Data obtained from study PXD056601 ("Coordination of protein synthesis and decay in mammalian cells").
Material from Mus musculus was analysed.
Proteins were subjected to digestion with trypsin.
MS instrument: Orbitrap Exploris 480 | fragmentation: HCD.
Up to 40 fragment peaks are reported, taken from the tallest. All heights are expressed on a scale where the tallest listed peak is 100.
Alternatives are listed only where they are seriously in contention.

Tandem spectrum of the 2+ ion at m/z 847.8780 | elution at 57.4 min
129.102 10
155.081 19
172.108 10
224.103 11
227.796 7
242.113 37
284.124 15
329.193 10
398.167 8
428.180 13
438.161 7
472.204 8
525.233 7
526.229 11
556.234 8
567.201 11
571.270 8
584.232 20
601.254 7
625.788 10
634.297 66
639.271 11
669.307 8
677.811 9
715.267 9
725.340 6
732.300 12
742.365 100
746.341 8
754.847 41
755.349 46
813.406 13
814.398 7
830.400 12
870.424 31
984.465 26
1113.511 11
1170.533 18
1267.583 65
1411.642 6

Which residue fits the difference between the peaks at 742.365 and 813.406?
The peaks are 71.041 apart, matching alanine (A) with residue mass 71.037.

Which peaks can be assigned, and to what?
| m/z | ion |
|---|---|
| 329.193 | y3 +GPR |
| 742.365 | y7 |
| 813.406 | y8 +A |
| 870.424 | y9 +G |
| 984.465 | y10 +N |
| 1113.511 | y11 +E |
| 1170.533 | y12 +G |
| 1267.583 | y13 +P |
| 634.297 | y13^2 |
| 677.811 | y14^2 +S |
| 1411.642 | y15 +G |
| 754.847 | y16^2 +P |
| 284.124 | b3 +GEP |
| 428.180 | b5 +GS |
| 525.233 | b6 +P |
| 571.270 | y5-NH3 |
| 725.340 | y7-NH3 |
| 625.788 | y13-NH3^2 |
| 669.307 | y14-NH3^2 |
| 746.341 | y16-NH3^2 |
| 155.081 | int PG |
| 224.103 | int PGS-H2O |
| 242.113 | int PGS |
| 398.167 | int PGEN |
| 526.229 | int PGENGA |
| 755.349 | y16^2 iso1 |

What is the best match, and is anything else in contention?
GEPGSPGENGAPGQMGPR (confidence 0.99)

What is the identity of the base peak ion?
m/z 742.365 is assigned as y7, that is, the last 7 residues (PGQMGPR), charge 1+.

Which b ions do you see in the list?
b3, b5 and b6.

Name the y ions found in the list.
y3, y7, y8, y9, y10, y11, y12, y13, y14, y15 and y16.

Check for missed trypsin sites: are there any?
Count: 0.